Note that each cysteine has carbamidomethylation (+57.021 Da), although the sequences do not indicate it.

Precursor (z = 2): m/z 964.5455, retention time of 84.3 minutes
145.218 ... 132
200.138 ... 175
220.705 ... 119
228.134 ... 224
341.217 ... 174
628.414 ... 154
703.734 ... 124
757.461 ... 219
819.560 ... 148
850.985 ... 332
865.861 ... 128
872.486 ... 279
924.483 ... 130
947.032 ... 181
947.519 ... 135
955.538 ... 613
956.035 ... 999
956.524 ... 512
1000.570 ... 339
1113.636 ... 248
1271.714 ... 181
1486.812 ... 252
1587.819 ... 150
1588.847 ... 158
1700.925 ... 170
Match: QVLTSQSALKDELLINR, 99%
Modifications: none
Elemental formula: C83H146N24O28
Calculated monoisotopic mass: 1927.0738 Da
Matched intensity: 65%
Bonds covered: 8 of 16
From protein: Nitric-oxide reductase (BATR1942_08365, A0ABM5LXN6)
Protein positions: 211-227
Taxon: Bacillus atrophaeus
Residues the ladder does not order: Q1-V2, S5-Q6, S7-L9, L13-R17
Annotation: {"y5": 628.414, "y6": 757.461, "y7": 872.486, "y8": 1000.570, "y11": 1271.714, "y13": 1486.812, "y15": 1700.925, "y15++": 850.985, "b2": 228.134, "b3": 341.217, "a2": 200.138, "p-H2O++": 955.538, "p-NH3++": 956.035}

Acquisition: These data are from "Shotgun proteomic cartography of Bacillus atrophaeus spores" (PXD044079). The biological material was derived from Bacillus atrophaeus ATCC 9372. Sample details: strain: ATCC 9372; material: spores; extract: SDS-PAGE single band, trypsin digest. The peptides result from digestion with trypsin. The measurements were made on Q Exactive HF.